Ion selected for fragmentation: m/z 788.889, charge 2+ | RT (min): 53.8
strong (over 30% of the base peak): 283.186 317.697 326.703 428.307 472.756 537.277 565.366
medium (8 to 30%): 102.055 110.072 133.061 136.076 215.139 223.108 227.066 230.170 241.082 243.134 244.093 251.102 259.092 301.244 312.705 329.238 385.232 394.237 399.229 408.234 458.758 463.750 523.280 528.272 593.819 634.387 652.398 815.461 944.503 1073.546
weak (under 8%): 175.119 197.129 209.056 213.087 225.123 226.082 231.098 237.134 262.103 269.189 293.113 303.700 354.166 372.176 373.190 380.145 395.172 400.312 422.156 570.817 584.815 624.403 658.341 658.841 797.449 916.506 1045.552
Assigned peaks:
y1 +N	133.061
y2 +E	262.103
b1 +(tmt)-V	329.238
b2 +V	428.307
b3 +H	565.366
b4 +S	652.398
b5 +Y	815.461
b5++	408.234
b6 +E	944.503
b6++	472.756
b7 +E	1073.546
b7++	537.277
b8++ +L	593.819
b9++ +E	658.341
y2-H2O	244.093
b4-H2O	634.387
b5-H2O	797.449
b5-H2O++	399.229
b6-H2O++	463.750
b7-H2O++	528.272
b8-H2O++	584.815
a1	301.244
a2	400.312
a4	624.403
a6	916.506
a7	1045.552
int(EL-CO)	215.139
int(SY-CO)	223.108
int(EL-H2O)	225.123
int(EE-CO)	231.098
int(VH)	237.134
int(EE-H2O)	241.082
int(EL)	243.134
int(SY)	251.102
int(EE)	259.092
int(YE)	293.113
int(EEL-H2O)	354.166
int(EEL)	372.176
int(SYE)	380.145
int(YEE)	422.156
E immonium	102.055
H immonium	110.072
Y immonium	136.076
whole tag	230.170
b9++ iso1	658.841
Assignment: (tmt)-VVHSYEELEEN
Posterior probability: 0.99
Mods: a TMT 6/10/11-plex tag on the N-terminus
Bond coverage: 10 of 10
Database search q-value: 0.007
Neutral mass: 1575.763 Da

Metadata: The biological source of the sample is Mus musculus. Recorded for this sample: material: CD4+ T cell blasts; extract: streptavidin affinity purification; mixed: p110δ-AviTag vs control pull-down, unstimulated vs TCR-stimulated. Enzymatic digestion was performed using trypsin. Precursors were fragmented using HCD; instrument: Q Exactive Plus.